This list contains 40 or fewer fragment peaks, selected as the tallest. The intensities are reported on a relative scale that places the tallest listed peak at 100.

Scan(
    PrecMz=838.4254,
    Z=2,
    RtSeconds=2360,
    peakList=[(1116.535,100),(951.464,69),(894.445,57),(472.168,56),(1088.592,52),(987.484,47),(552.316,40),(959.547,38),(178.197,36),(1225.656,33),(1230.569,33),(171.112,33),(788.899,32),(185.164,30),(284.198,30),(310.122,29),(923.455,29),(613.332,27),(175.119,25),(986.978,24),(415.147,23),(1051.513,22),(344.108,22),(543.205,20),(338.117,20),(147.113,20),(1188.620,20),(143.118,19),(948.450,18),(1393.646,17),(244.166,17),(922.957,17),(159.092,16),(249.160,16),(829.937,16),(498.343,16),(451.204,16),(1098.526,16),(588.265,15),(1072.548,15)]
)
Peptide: C(pam)YLHETLETIINR (prob. 40%)
Observed mass: 1674.836 Da
Interpreted peaks: 175.119: y1; 310.122: a2; 338.117: b2; 451.204: b3; 588.265: b4; 613.332: y10++; 959.547: y8; 1088.592: y9; 1225.656: y10

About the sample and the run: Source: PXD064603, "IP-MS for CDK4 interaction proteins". Sample source (organism): Homo sapiens. Flag immunoprecipitation-mass spectrometry was used to find proteins that interact with CDK4, seeking deubiquitinases that control CDK4 stability. HEK-293T cells were transfected with Flag-tagged CDK4 or an empty Flag vector and the anti-Flag pull-downs were compared. Sample conditions: strain: HEK-293T; material: cells; genotype: Flag-CDK4 overexpression; treatment: anti-Flag immunoprecipitation; time: 48 h after transfection; extract: Flag M2-agarose pull-down, SDS-PAGE. Digestion was done with trypsin. Spectra were acquired by HCD fragmentation; the instrument was Orbitrap Fusion Lumos.